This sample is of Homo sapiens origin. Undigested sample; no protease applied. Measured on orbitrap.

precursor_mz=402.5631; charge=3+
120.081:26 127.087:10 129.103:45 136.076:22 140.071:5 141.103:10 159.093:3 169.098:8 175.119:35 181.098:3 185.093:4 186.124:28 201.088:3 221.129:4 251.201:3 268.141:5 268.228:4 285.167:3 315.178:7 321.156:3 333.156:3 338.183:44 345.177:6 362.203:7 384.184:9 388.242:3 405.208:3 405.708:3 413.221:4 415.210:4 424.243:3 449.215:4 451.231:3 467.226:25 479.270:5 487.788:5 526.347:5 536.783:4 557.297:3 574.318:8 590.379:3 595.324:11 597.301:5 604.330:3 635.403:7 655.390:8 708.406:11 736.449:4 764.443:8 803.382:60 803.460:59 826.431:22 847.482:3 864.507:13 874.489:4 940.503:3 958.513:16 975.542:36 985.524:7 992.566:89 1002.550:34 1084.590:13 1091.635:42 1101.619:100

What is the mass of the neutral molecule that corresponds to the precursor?
1204.667 Da; that is (m/z − 1.00728) times 3.

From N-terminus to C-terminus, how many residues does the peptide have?
Its length is 9 residues.

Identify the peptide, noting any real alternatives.
NVQRLKEYR (confidence 99%)

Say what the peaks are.
  175.119 y_1
  338.183 y_2
  467.226 y_3
  595.324 y_4
  708.406 y_5
  864.507 y_6
  992.566 y_7
  1091.635 y_8
  321.156 y_2-NH3
  449.215 y_3-H2O
  847.482 y_6-NH3
  424.243 y_6-NH3(2+)
  975.542 y_7-NH3
  186.124 a_2
  526.347 QRLK internal
  136.076 Imm-Y

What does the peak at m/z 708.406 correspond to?
The annotation at m/z 708.406 is y_5, which stands for the last 5 residues (LKEYR), charge 1+.

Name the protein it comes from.
Large ribosomal subunit protein eL13 (RPL13, P26373), residues 113 to 121.

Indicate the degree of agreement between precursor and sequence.
That is an error of -0.2 ppm, since the calculated m/z is 402.5632.